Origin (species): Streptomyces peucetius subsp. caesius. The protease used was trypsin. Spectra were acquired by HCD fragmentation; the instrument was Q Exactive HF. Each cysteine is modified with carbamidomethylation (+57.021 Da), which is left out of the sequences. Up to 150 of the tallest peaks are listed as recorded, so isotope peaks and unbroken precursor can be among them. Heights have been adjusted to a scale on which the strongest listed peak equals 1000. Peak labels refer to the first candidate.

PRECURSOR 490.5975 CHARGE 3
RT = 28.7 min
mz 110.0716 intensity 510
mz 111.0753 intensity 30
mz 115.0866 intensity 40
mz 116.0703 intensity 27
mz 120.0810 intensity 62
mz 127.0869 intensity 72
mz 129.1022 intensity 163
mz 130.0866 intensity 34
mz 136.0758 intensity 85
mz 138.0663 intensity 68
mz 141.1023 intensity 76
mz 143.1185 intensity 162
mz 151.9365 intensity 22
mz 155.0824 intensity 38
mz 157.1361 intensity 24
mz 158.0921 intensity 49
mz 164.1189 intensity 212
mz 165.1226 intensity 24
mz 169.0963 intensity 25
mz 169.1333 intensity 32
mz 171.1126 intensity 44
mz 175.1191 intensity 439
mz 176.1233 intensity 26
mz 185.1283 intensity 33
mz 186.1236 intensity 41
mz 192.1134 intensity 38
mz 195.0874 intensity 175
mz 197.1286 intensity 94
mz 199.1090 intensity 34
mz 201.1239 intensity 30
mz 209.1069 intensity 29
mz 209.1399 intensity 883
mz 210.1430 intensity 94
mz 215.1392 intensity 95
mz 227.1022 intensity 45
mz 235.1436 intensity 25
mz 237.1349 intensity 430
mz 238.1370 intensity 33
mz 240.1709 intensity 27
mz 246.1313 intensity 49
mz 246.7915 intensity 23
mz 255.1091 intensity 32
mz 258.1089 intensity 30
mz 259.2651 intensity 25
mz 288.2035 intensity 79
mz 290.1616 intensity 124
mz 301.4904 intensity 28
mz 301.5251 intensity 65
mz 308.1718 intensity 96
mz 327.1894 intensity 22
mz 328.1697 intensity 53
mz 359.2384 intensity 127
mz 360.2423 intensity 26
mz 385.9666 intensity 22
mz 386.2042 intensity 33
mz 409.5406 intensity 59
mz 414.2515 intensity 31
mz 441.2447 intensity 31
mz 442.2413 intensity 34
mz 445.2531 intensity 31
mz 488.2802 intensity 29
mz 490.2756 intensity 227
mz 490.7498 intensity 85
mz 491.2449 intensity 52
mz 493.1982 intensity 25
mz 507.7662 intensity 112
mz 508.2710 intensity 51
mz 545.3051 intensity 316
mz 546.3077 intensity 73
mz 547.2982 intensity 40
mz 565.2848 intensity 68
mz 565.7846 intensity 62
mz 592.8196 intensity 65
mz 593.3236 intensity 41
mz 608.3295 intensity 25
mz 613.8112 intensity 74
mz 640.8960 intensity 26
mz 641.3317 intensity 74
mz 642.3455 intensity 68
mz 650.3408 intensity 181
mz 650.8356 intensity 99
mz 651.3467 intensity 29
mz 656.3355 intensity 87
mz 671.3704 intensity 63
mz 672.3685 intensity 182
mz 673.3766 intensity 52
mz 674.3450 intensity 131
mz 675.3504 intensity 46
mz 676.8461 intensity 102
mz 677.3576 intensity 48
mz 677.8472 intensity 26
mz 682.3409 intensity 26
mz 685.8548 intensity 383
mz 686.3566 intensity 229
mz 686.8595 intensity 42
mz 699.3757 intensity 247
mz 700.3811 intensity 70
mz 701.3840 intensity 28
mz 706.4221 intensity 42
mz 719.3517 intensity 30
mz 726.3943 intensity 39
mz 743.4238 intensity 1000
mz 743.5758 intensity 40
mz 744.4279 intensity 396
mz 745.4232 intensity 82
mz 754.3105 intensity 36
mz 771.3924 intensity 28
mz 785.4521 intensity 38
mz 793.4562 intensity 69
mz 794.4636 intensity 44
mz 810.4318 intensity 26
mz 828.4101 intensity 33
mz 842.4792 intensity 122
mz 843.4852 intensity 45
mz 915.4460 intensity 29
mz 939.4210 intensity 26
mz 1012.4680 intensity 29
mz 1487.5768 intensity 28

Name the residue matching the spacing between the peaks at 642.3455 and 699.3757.
A residue mass of 57.0215, that of glycine (G), matches the observed gap of 57.0302.

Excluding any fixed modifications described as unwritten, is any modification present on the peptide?
No, nothing to report.

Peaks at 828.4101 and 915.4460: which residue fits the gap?
The spacing of 87.0359 matches serine (S), whose residue mass is 87.0320.

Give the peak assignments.
175.12,y1+
685.85,y13++
545.31,y5+
699.38,b7+
686.36,y13++ iso1
650.34,y12++
143.12,a2+
674.35,y6+
359.24,y3+
676.85,y13-H2O++
656.34,y6-H2O+
288.20,y2+
641.33,y12-H2O++
546.31,y5+ iso1
700.38,b7+ iso1
642.35,b6+
592.82,y11++
158.09,y1-NH3+
675.35,y6+ iso1
171.11,b2+
686.86,y13++ iso2
593.32,y11++ iso1
442.24,b4+
828.41,y8+
386.20,y7++
258.11,internal GEA
915.45,y9+
488.28,y4+
701.38,b7+ iso2
771.39,y7+
360.24,y3+ iso1
682.34,b7-NH3+
176.12,y1+ iso1

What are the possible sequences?
VADRLSGPEGEAIR, 99%